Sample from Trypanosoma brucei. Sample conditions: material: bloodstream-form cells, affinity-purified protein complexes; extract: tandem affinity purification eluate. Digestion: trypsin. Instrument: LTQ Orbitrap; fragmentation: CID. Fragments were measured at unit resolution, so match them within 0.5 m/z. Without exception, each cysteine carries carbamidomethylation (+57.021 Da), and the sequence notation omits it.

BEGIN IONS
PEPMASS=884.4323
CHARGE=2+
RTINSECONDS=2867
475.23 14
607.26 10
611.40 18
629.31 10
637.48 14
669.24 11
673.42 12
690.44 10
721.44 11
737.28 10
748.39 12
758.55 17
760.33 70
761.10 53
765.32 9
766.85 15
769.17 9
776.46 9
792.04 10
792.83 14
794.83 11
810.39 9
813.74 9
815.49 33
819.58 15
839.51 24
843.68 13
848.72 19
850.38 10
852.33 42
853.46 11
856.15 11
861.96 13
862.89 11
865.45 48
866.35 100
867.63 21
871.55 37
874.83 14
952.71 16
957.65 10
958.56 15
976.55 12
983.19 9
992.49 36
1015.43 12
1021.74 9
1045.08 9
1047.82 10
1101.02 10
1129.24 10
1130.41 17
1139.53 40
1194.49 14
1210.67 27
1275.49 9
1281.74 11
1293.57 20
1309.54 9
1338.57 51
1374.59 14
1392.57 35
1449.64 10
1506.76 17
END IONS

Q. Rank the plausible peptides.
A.
#1 DGSGIGAAFISAM[+15.9949]VVNDK - 0.99

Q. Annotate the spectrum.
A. 475.23 (y4), 721.44 (y6), 992.49 (y9), 1139.53 (y10), 1210.67 (y11), 1281.74 (y12), 1338.57 (y13), 629.31 (b8), 776.46 (b9), 976.55 (b11), 1194.49 (b13), 1293.57 (b14), 1392.57 (b15), 1506.76 (b16), 611.40 (b8-H2O), 871.55 (b10-H2O), 958.56 (b11-H2O), 1275.49 (b14-H2O), 1374.59 (b15-H2O)

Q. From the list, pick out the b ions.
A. b8, b9, b11, b13, b14, b15 and b16.

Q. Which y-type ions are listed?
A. y4, y6, y9, y10, y11, y12 and y13.